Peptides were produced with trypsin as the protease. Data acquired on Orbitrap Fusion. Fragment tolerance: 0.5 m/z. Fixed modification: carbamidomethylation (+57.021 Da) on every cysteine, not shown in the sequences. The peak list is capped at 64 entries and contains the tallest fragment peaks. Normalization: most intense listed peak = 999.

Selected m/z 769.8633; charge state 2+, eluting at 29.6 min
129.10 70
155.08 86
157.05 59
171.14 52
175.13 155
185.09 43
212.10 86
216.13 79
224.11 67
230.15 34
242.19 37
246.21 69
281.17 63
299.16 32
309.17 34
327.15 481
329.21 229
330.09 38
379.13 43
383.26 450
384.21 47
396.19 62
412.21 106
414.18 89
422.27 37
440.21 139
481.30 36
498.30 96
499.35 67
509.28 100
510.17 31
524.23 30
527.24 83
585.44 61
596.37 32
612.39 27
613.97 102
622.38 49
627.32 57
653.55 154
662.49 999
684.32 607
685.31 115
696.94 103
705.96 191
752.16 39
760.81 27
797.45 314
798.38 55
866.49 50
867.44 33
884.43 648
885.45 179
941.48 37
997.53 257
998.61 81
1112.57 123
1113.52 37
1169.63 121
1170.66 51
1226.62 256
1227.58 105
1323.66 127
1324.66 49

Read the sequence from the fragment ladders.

The precursor appears at m/z 769.8633 with charge 2+; its neutral mass is 1537.712 Da.

The y ladder begins at 19.018 (water plus a proton) and is read from the C-terminus:
y1 175.13: +156.11 = R
y2 246.21: +71.08 = A
y3 383.26: +137.05 = H
y4 498.30: +115.04 = D
y5 627.32: +129.02 = E
y6 684.32: +57.00 = G
y7 797.45: +113.13 = L/I
y8 884.43: +86.98 = S
y9 997.53: +113.10 = L/I
y10 1112.57: +115.04 = D
y11 1169.63: +57.06 = G
y12 1226.62: +56.99 = G
y13 1323.66: +97.04 = P
Step from the final y ion to the whole peptide (MH+): 215.06 = a gap that fits K/Q + S, or N + T (order open)

b ions read from the N-terminal end; the starting point is a proton (1.007):
b? 129.10: +128.09 = a gap that fits K/Q, or A + G (order open)
b? 216.13: +87.03 = S

Combined: [128.09]SPGGDLSLGEDHAR. These steps give only the mass of each gap. L stands for leucine or isoleucine, which have the same mass.

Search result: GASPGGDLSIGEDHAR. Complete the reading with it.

GA accounts for the 128.09 gap (calc. 128.059).
Total: 1537.712 Da calculated, 1537.712 Da from the precursor.

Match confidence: very strong, 99%
Ions assigned: 129.10 is b2; 157.05 is y1-H2O; 175.13 is y1; 216.13 is b3; 246.21 is y2; 383.26 is y3; 384.21 is y3 M+1; 481.30 is y4-NH3; 498.30 is y4; 524.23 is b7-H2O; 585.44 is y11++; 613.97 is y12++; 627.32 is y5; 653.55 is y13-H2O++; 662.49 is y13++; 684.32 is y6; 685.31 is y6 M+1; 696.94 is y14-H2O++; 705.96 is y14++; 760.81 is precursor-H2O++; 797.45 is y7; 798.38 is y7 M+1; 866.49 is y8-H2O; 884.43 is y8; 885.45 is y8 M+1; 997.53 is y9; 998.61 is y9 M+1; 1112.57 is y10; 1113.52 is y10 M+1; 1169.63 is y11; 1170.66 is y11 M+1; 1226.62 is y12; 1227.58 is y12 M+1; 1323.66 is y13; 1324.66 is y13 M+1